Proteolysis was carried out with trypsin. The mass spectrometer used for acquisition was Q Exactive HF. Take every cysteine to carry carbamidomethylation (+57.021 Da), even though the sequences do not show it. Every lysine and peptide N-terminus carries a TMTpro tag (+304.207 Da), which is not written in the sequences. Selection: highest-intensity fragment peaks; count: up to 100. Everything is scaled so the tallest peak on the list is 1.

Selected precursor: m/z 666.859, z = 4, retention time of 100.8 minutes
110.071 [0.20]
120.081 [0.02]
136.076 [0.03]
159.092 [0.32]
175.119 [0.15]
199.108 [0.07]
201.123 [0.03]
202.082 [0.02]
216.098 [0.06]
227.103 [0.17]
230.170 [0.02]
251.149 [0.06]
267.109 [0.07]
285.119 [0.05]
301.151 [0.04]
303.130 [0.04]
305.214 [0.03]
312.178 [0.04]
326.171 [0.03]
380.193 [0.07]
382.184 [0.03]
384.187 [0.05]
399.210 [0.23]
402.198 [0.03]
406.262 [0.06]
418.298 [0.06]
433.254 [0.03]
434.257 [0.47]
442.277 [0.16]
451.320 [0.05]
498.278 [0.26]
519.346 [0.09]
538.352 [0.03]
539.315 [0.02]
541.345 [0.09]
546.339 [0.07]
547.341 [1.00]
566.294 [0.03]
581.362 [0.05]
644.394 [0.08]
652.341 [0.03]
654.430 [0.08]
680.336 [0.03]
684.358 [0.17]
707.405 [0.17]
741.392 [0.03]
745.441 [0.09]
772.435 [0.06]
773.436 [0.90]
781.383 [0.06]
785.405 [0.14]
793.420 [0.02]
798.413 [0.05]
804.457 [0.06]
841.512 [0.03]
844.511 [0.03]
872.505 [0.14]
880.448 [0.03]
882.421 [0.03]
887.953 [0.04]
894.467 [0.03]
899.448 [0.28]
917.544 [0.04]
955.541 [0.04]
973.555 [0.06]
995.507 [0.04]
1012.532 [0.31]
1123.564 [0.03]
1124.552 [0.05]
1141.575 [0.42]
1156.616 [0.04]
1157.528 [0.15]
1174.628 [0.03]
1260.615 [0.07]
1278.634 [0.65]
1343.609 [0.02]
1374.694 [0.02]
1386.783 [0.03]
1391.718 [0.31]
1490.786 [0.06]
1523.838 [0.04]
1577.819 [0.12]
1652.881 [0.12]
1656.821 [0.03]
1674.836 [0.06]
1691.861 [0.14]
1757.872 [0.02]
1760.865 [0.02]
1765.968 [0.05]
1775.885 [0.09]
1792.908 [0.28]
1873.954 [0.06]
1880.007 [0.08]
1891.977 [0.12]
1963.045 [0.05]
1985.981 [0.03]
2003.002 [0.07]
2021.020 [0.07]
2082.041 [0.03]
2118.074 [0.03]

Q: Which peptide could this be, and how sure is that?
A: ELPEVTNSVLHEINTWVSHR
Estimated confidence: very strong

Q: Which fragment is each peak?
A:
y1+: 175.119
y2+: 312.178
y3+: 399.210
y4+: 498.278
y5+: 684.358
y6+: 785.405
y7+: 899.448
y8+: 1012.532
y9+: 1141.575
y10+: 1278.634
y11+: 1391.718
y12+: 1490.786
y13+: 1577.819
y14+: 1691.861
y15+: 1792.908
y16+: 1891.977
y17+: 2021.020
y18+: 2118.074
b1+: 434.257
b2+: 547.341
b3+: 644.394
b4+: 773.436
b5+: 872.505
b6+: 973.555
b8+: 1174.628
b10+: 1386.783
b11+: 1523.838
b12+: 1652.881
b13+: 1765.968
b14+: 1880.007
y3-NH3+: 382.184
y7-NH3+: 882.421
y8-NH3+: 995.507
y9-H2O+: 1123.564
y9-NH3+: 1124.552
y10-H2O+: 1260.615
y11-NH3+: 1374.694
y14-NH3+: 1674.836
y15-NH3+: 1775.885
y15-H2O++: 887.953
y16-H2O+: 1873.954
y17-H2O+: 2003.002
b6-H2O+: 955.541
b8-H2O+: 1156.616
b15-H2O+: 1963.045
a1+: 406.262
a2+: 519.346
a4+: 745.441
a5+: 844.511
int(PE-CO): 199.108
int(VT): 201.123
int(NS): 202.082
int(TN): 216.098
int(PE): 227.103
int(LH): 251.149
int(HE): 267.109
int(TNS-H2O): 285.119
int(NSV): 301.151
int(TNS): 303.130
int(PEV): 326.171
int(LHE): 380.193
int(VTNS): 402.198
imm H: 110.071
imm W: 159.092
cleaved tag: 305.214

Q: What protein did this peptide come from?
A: Monoglyceride lipase (Mgll, Q8R431), residues 274 to 293.